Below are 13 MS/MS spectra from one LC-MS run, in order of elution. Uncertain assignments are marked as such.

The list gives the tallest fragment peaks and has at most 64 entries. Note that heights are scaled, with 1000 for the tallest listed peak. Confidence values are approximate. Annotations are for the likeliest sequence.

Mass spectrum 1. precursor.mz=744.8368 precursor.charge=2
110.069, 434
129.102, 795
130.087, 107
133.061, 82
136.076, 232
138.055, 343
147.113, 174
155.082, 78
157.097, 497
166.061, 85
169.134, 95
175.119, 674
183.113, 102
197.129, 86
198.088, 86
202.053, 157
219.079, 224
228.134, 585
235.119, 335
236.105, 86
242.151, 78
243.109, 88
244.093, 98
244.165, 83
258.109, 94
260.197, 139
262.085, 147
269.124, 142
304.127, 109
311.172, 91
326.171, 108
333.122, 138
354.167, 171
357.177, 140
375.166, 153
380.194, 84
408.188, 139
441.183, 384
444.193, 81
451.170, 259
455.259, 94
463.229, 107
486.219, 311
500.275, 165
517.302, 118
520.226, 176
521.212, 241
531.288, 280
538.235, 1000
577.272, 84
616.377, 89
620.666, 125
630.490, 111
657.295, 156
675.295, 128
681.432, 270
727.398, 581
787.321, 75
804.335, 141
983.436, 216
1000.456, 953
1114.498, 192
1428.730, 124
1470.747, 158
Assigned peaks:
ion	m/z
y1 +N	133.061
y4 +GGG	304.127
y5 +H	441.183
y6 +P	538.235
y7 +H	675.295
y8 +E	804.335
y10 +PV	1000.456
y11 +N	1114.498
b2 +GV	157.097
b3 +A	228.134
b4 +M[Oxidation]	375.166
y6-NH3	521.212
y10-NH3	983.436
b4-CH4SO	311.172
a2	129.102
int. PV-CO	169.134
int. PV	197.129
int. AM[Oxidation]	219.079
int. HP	235.119
int. M[Oxidation]N	262.085
int. PVE	326.171
int. AM[Oxidation]N	333.122
int. PVEH	463.229
immonium H	110.069
Matches: {"GVAM[Oxidation]NPVEHPHGGGN": "99%"}
Modifications: oxidation on M4
Monoisotopic mass: 1487.6576 Da
Precursor mass error: +1.0 ppm
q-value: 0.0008
Species: Schistosoma mansoni
Cleavage: one end was not made by the enzyme
Order not fixed by the main ion series: G1-V2, P6-V7

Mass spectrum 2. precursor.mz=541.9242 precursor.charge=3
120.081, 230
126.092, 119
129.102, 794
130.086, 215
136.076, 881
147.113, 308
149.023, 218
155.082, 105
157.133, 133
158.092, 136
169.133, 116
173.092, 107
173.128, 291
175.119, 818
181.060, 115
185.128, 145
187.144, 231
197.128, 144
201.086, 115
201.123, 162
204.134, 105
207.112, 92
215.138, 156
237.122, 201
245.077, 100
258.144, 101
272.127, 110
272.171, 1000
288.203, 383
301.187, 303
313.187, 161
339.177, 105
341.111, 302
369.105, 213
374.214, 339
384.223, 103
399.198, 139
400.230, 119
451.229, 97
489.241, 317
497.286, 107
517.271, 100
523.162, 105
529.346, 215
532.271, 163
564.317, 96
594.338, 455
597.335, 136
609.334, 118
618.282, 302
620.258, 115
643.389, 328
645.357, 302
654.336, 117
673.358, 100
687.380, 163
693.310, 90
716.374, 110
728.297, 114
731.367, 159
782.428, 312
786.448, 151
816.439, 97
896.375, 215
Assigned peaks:
ion	m/z
y1 +R	175.119
y3 +AQ	374.214
y4 +N[Deamidated]	489.241
y5 +E	618.282
y6 +L	731.367
y1-NH3	158.092
immonium Y	136.076
Matches: {"KYADSQAELEN[Deamidated]AQR": "90%"}
Modifications: deamidation on N11
Monoisotopic mass: 1622.7536 Da
Precursor mass error: -1.8 ppm
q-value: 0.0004
Order not fixed by the main ion series: K1-E8, A12-Q13

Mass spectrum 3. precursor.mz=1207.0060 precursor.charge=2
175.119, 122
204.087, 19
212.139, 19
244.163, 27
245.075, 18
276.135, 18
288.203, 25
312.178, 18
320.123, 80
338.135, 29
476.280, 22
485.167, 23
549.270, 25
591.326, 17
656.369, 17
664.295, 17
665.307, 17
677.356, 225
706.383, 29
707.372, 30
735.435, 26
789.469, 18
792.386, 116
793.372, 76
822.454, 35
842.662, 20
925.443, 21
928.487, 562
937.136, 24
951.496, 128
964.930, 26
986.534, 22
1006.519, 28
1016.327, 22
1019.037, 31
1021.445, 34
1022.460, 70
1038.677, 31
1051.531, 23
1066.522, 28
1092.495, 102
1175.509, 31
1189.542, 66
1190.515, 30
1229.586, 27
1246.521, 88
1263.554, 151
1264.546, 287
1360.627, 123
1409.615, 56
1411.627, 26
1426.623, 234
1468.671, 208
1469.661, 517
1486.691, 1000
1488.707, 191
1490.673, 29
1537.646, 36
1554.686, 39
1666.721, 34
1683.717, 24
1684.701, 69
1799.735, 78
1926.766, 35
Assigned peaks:
ion	m/z
y1 +R	175.119
y2 +L	288.203
y4 +ST	476.280
y6 +NS	677.356
y7 +D	792.386
y9 +ND	1021.445
y10 +A	1092.495
y12 +GN	1263.554
y13 +Y	1426.623
y14 +Q	1554.686
y15 +E	1683.717
b3 +SSY	338.135
b4 +M[Oxidation]	485.167
y12-NH3	1246.521
y13-NH3	1409.615
y14-NH3	1537.646
y15-NH3	1666.721
b3-H2O	320.123
b5-CH4SO	549.270
b6-CH4SO	664.295
Matches: {"SSYM[Oxidation]KDEQYGNANDDNSSTLR with an M+2 precursor": "70%", "SSYM[Oxidation]KDEQ[Deamidated]YGNANDDNSSTLR with an M+1 precursor": "30%"}
Deamidation and a 13C precursor both add about 1 Da.
Species: Schistosoma mansoni

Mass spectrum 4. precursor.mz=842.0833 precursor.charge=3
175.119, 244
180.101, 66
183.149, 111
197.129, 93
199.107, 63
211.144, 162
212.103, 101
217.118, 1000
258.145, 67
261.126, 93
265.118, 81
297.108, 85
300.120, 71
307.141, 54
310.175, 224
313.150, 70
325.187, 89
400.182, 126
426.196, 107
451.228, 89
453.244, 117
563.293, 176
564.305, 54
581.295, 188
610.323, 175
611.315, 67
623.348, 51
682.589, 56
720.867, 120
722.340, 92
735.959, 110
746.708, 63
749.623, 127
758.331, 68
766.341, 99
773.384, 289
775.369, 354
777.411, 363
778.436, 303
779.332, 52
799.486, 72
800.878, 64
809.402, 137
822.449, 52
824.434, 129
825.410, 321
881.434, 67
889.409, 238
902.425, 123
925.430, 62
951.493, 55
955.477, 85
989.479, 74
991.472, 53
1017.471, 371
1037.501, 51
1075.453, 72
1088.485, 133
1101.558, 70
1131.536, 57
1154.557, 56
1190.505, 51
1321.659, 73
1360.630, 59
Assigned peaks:
ion	m/z
y2 +PT	217.118
b2 +IP	211.144
b10	1037.501
b23++	1154.557
y2-H2O	199.107
y3-H2O	313.150
b15-NH3++	773.384
a2	183.149
int. PVGA	325.187
int. PSTN	400.182
int. PVGAQ	453.244
Matches: {"IPVGAQQNNDGN[Deamidated]KKPGSTTPSTNPT": "20%", "IPVGAQQNNDGNKKPGSTTPSTNPT with an M+1 precursor": "15%", "IPVGAQQN[Deamidated]NDGNKKPGSTTPSTNPT": "5%", "IPVGAQQNNDGNKKPGSTTPSTN[Deamidated]PT": "5%"}

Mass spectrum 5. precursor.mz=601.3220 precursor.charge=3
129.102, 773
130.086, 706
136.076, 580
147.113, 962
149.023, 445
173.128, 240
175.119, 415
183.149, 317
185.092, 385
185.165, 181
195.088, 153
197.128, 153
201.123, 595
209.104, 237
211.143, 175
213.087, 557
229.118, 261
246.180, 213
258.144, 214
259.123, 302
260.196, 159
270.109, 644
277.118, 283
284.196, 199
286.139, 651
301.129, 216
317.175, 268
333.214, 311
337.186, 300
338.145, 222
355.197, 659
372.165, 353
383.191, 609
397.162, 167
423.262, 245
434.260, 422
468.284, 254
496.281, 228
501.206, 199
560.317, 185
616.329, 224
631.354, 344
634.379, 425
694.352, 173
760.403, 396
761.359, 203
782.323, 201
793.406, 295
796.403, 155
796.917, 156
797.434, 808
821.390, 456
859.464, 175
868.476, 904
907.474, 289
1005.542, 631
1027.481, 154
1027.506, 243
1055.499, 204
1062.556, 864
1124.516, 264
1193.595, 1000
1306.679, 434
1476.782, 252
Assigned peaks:
ion	m/z
y1 +K	147.113
y2 +V	246.180
y3 +S	333.214
y4 +T	434.260
y6 +SI	634.379
y8 +AY	868.476
y9 +H	1005.542
y10 +G	1062.556
y11 +M	1193.595
y12 +I	1306.679
y14 +GL	1476.782
y15++ +N[Deamidated]	796.403
b2 +LP	211.143
b4 +N[Deamidated]G	383.191
b5 +L	496.281
y1-H2O	129.102
y1-NH3	130.086
a2	183.149
a4	355.197
a5	468.284
int. SI-CO	173.128
int. PN[Deamidated]-CO	185.092
int. GH	195.088
int. SI	201.123
int. HA	209.104
int. PN[Deamidated]	213.087
int. PN[Deamidated]G	270.109
int. GLI	284.196
int. N[Deamidated]GL	286.139
int. HAY	372.165
int. MGHA	397.162
immonium Y	136.076
Matches: {"LPN[Deamidated]GLIMGHAYSITSVK": "95%"}
Modifications: deamidation on N3
Monoisotopic mass: 1800.9444 Da
Precursor mass error: -0.1 ppm
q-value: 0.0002
Order not fixed by the main ion series: L1-P2, A10-Y11, S12-I13

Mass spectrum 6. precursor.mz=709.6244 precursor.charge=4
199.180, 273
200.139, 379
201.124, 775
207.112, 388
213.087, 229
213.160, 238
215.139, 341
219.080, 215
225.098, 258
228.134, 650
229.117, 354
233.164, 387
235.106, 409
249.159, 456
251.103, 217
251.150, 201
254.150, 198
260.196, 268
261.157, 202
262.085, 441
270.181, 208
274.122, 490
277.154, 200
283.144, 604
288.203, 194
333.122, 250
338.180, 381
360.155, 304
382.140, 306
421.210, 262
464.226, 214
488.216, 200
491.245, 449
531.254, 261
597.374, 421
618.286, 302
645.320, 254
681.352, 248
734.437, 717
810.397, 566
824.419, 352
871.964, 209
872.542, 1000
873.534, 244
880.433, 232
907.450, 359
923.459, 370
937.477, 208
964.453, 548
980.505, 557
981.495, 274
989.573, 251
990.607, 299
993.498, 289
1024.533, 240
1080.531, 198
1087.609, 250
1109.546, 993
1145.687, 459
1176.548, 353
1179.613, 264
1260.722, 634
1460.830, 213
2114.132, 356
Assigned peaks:
ion	m/z
y2 +LK	260.196
y5 +SHL	597.374
y6 +H	734.437
y11	1145.687
y12 +N[Deamidated]	1260.722
y14 +TV	1460.830
y20	2114.132
y25++++	681.352
b2 +IN	228.134
a2	200.139
Matches: {"INM[Oxidation]AYLC[Carbamidomethyl]IVGSHTVN[Deamidated]GVAAIHSHLLK": "85%"}
Modifications: oxidation on M3, carbamidomethylation on C7 and deamidation on N15
Monoisotopic mass: 2834.4571 Da
Precursor mass error: +4.0 ppm
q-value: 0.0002
Species: Schistosoma mansoni
Order not fixed by the main ion series: M3-L6, C7-H12, T13-V14, G16-I20, S22-L24, L25-K26

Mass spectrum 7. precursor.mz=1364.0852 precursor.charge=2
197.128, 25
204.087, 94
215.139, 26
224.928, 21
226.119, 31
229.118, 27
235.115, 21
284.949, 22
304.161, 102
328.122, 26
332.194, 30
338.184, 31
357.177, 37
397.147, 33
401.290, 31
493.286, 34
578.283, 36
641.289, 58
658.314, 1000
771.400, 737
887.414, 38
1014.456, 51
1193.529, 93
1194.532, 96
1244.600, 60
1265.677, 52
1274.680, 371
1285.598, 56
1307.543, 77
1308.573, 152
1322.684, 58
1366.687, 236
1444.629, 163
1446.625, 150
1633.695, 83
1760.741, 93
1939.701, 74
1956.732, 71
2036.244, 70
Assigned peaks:
ion	m/z
y2 +ER	304.161
y5 +PQE	658.314
y6 +I	771.400
y9 +C[Carbamidomethyl]FD	1193.529
y11 +HN	1444.629
y5-NH3	641.289
int. PQ	226.119
int. DI	229.118
y9 isotope	1194.532
Matches: {"C[Carbamidomethyl]SGSGGISFDQWHNC[Carbamidomethyl]FDIPQEER with an M+1 precursor": "60%", "C[Carbamidomethyl]SGSGGISFDQWHN[Deamidated]C[Carbamidomethyl]FDIPQEER": "15%", "C[Carbamidomethyl]SGSGGISFDQ[Deamidated]WHNC[Carbamidomethyl]FDIPQEER": "15%"}
Deamidation and a 13C precursor both add about 1 Da.
Species: Schistosoma mansoni

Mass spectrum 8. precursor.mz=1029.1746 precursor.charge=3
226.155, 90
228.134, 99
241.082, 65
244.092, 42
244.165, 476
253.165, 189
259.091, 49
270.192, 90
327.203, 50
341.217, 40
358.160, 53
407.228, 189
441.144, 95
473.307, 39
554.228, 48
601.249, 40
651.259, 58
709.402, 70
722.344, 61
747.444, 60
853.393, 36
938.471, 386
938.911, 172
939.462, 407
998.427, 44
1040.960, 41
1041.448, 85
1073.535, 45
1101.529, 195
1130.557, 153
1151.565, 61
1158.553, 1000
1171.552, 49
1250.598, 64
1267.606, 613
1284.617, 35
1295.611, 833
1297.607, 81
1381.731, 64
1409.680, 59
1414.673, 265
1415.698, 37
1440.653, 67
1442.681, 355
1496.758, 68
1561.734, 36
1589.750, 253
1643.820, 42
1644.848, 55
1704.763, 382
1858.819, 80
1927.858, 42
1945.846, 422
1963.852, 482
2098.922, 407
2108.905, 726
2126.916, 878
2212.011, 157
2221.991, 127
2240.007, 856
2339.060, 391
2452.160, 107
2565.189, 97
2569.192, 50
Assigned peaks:
ion	m/z
y2 +PK	244.165
y3 +Y	407.228
y6 +LNI	747.444
y12	1381.731
y13 +N[Deamidated]	1496.758
y14 +F	1643.820
b2 +IR	270.192
b6	709.402
b8 +ND	938.471
b9 +Y	1101.529
b10 +G	1158.553
b11 +H	1295.611
b12 +F	1442.681
b13 +F	1589.750
b14 +N[Deamidated]	1704.763
b16++ +GD	938.911
b17 +S	1963.852
b18 +Y	2126.916
b19 +I	2240.007
b20 +V	2339.060
b21 +L	2452.160
y2-H2O	226.155
b2-NH3	253.165
b16-H2O	1858.819
b17-H2O	1945.846
b18-H2O	2108.905
b19-H2O	2221.991
a9	1073.535
a10	1130.557
a18	2098.922
a19	2212.011
int. LN	228.134
int. NE	244.092
int. VLN	327.203
int. LNI	341.217
Matches: {"IRPVNENDYGHFFN[Deamidated]GDSYIVLNIYPK": "99%"}
Modifications: deamidation on N14
Monoisotopic mass: 3084.4981 Da
Precursor mass error: +1.2 ppm
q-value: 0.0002
Species: Schistosoma mansoni
Order not fixed by the main ion series: I1-R2, P3-E6, N7-D8, G15-D16, N22-I23, P25-K26

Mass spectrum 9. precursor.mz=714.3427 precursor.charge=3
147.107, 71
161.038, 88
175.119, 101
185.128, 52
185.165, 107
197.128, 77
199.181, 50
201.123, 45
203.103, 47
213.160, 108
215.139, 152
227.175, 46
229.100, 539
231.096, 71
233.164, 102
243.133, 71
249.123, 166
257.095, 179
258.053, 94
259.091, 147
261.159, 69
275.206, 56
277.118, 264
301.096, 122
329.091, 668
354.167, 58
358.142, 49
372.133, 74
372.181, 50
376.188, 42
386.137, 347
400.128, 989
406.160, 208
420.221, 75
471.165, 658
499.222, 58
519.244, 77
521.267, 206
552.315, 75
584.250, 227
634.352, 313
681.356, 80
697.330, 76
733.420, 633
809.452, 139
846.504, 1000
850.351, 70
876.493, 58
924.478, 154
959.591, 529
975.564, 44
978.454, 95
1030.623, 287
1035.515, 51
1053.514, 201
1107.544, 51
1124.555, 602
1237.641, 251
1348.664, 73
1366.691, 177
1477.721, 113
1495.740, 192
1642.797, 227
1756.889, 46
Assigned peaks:
ion	m/z
y2 +KK	275.206
y4 +NY	552.315
y5 +E	681.356
y6 +K	809.452
y7 +D	924.478
y8 +E	1053.514
y9 +A	1124.555
y10 +I	1237.641
y11 +E	1366.691
y12 +E	1495.740
y13 +F	1642.797
b2 +C[Pyro-carbamidomethyl]I	257.095
b3 +E	386.137
b4 +L	499.222
y8-H2O	1035.515
y11-H2O	1348.664
y12-H2O	1477.721
a2	229.100
a3	358.142
int. FEE	406.160
int. ELFE	519.244
Matches: {"C[Pyro-carbamidomethyl]IELFEEIAEDKENYKK": "75%"}

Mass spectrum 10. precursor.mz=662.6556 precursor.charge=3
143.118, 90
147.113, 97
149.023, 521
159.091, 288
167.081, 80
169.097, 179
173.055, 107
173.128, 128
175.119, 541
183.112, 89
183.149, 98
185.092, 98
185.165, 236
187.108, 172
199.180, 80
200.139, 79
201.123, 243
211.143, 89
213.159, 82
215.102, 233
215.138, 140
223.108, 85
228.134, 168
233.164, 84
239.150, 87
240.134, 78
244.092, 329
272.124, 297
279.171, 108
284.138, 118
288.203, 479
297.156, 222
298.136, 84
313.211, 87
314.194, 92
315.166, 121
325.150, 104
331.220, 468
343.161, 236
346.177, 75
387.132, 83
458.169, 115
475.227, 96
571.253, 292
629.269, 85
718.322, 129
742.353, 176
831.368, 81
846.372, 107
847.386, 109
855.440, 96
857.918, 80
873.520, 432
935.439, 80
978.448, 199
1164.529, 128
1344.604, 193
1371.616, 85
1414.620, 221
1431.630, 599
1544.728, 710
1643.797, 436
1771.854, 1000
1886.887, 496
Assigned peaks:
ion	m/z
y1 +R	175.119
y2 +R	331.220
y9	1344.604
y11 +IS	1544.728
y12 +V	1643.797
y13++ +A	857.918
y14 +G	1771.854
y15 +N[Deamidated]	1886.887
b2 +VN[Deamidated]	215.102
b3 +G	272.124
b4 +A	343.161
y2-H2O	313.211
y2-NH3	314.194
y7-NH3	978.448
y8-NH3	1164.529
y10-NH3	1414.620
y15-NH3++	935.439
b4-H2O	325.150
a2	187.108
a4	315.166
int. N[Deamidated]G	173.055
int. IS-CO	173.128
int. IS-H2O	183.112
int. VI-CO	185.165
int. IS	201.123
int. VI	213.159
int. GAV	228.134
int. N[Deamidated]GA	244.092
immonium W	159.091
Matches: {"VN[Deamidated]GAVISYWFC[Carbamidomethyl]ELDRR": "98%"}
Modifications: deamidation on N2 and carbamidomethylation on C11
Monoisotopic mass: 1984.9465 Da
Precursor mass error: -0.8 ppm
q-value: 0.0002
Species: Schistosoma mansoni
Order not fixed by the main ion series: I6-S7, Y8-D14

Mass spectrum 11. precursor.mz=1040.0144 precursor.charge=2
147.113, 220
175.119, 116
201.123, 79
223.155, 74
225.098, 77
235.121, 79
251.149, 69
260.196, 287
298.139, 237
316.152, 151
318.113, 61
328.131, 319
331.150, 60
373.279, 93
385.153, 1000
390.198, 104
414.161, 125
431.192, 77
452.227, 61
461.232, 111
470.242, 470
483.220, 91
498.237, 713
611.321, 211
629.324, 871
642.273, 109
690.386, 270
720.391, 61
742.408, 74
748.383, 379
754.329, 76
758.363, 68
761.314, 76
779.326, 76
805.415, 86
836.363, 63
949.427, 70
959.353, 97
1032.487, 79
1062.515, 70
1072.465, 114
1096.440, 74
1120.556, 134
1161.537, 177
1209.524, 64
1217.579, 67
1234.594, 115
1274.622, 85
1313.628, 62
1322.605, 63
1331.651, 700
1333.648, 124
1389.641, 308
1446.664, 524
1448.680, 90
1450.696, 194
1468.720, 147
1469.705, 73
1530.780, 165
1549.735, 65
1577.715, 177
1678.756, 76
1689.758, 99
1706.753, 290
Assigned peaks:
ion	m/z
y1 +K	147.113
y2 +L	260.196
y3 +I	373.279
y6 +GME	690.386
y7 +D	805.415
y10 +SDI	1120.556
y11 +N	1234.594
y12 +P	1331.651
y13 +H	1468.720
b3 +C[Pyro-carbamidomethyl]AL	328.131
b4 +G	385.153
b5 +I	498.237
b6 +I	611.321
b7 +H	748.383
b11	1161.537
b12 +I	1274.622
b13 +D	1389.641
b14 +G	1446.664
b15 +M	1577.715
b16 +E	1706.753
y11-NH3	1217.579
y12-H2O	1313.628
y13-H2O	1450.696
a5	470.242
a16	1678.756
int. IH-CO	223.155
int. HP	235.121
int. IH	251.149
int. SDI-H2O	298.139
int. SDI	316.152
int. GME	318.113
int. PNSD	414.161
int. PNSDID	642.273
Matches: {"C[Pyro-carbamidomethyl]ALGIIHPNSDIDGMEILK": "70%"}

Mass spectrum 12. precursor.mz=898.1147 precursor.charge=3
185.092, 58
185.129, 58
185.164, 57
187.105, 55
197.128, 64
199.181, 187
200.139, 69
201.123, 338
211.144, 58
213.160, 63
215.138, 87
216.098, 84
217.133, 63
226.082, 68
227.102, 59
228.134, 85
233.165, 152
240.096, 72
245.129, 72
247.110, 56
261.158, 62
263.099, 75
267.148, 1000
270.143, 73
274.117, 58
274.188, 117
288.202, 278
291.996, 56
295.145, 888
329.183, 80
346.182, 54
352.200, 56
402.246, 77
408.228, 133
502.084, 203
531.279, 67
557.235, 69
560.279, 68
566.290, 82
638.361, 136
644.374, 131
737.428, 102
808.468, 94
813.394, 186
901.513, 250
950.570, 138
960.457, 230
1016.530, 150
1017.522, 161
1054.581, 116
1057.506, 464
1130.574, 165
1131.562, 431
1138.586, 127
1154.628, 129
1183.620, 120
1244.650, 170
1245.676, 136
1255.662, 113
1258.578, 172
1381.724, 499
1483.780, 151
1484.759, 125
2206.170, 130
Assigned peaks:
ion	m/z
y2 +LR	288.202
y3 +N	402.246
y5 +LE	644.374
y8 +ASV	901.513
y9 +D	1016.530
y10 +N[Deamidated]	1131.562
y10++	566.290
y11 +L	1244.650
y12 +H	1381.724
b2 +FF	295.145
b3 +L	408.228
a2	267.148
int. VL-CO	185.164
int. LT-H2O	197.128
int. NL-CO	200.139
int. VL	213.160
int. LT	215.138
int. NL	228.134
int. FL-CO	233.165
int. FL	261.158
int. NLT	329.183
int. LTH	352.200
Matches: {"FFLIEDM[Oxidation]ANLTHLN[Deamidated]DASVLENLR": "90%"}
Modifications: oxidation on M7 and deamidation on N14
Monoisotopic mass: 2691.3214 Da
Precursor mass error: +0.3 ppm
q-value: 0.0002
Order not fixed by the main ion series: I4-T11, A16-V18, L19-E20, L22-R23

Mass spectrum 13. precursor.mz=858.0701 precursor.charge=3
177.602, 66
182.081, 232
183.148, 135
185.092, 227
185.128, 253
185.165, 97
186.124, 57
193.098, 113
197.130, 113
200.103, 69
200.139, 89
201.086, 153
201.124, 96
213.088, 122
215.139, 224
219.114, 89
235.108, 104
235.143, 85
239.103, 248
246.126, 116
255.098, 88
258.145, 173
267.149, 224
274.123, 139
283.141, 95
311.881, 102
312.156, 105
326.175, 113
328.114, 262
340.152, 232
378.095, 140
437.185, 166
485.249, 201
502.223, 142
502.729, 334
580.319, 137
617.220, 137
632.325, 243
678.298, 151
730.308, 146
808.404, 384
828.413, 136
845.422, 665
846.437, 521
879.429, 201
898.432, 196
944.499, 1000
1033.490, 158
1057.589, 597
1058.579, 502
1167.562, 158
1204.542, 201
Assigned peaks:
ion	m/z
y3 +YFR	485.249
y4 +F	632.325
y6 +NV	845.422
y7 +V	944.499
y8 +L	1057.589
y6-NH3	828.413
a2	267.149
int. PDD	328.114
int. M[Oxidation]DD	378.095
int. PDDTGM	617.220
Matches: {"FFM[Oxidation]DDIPDDTGMILVNVFYFR with an M+1 precursor": "40%", "FFMDDIPDDTGM[Oxidation]ILVNVFYFR with an M+1 precursor": "40%", "FFMDDIP[Oxidation]DDTGMILVNVFYFR with an M+1 precursor": "10%"}
The doubt is over which residue is modified.

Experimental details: Sample origin: Schistosoma mansoni. Sample details: material: male posterior third (back end); time: adult, 45 days after mouse infection; sex: male. The protease used was trypsin.